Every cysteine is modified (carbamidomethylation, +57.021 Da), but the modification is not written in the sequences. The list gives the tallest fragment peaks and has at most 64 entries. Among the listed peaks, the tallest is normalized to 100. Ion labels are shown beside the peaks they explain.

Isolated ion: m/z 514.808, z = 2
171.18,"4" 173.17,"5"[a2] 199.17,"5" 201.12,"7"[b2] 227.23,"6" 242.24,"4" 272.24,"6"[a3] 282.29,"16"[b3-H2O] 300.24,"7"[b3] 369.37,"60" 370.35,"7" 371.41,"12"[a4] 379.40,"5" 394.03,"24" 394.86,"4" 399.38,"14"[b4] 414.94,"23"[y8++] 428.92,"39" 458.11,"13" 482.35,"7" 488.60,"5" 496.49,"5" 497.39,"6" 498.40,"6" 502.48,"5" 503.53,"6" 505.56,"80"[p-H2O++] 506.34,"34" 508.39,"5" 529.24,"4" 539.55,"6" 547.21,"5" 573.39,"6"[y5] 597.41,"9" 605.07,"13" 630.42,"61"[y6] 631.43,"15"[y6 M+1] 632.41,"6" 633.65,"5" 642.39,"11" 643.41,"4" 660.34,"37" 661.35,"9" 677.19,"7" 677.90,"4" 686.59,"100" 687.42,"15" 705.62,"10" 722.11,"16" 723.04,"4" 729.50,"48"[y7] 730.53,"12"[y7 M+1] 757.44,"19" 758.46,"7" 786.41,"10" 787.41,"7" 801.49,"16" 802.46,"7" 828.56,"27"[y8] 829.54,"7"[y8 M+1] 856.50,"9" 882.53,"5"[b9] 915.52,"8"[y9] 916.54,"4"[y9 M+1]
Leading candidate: ISVVGNNVVK
Probability: 0.99
Molecular formula: C45H81N13O14
Theoretical neutral mass: 1027.6026 Da
Cleavages seen: 6 of 9
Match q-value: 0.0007

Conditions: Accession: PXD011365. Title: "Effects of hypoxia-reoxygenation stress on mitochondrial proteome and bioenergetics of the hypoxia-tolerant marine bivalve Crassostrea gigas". Species sampled: Magallana gigas. The sample: material: gill mitochondria; extract: phosphoprotein-enriched mitochondrial proteins. Protease for the digest: trypsin. Fragments were measured at unit resolution, so match them within 0.5 m/z.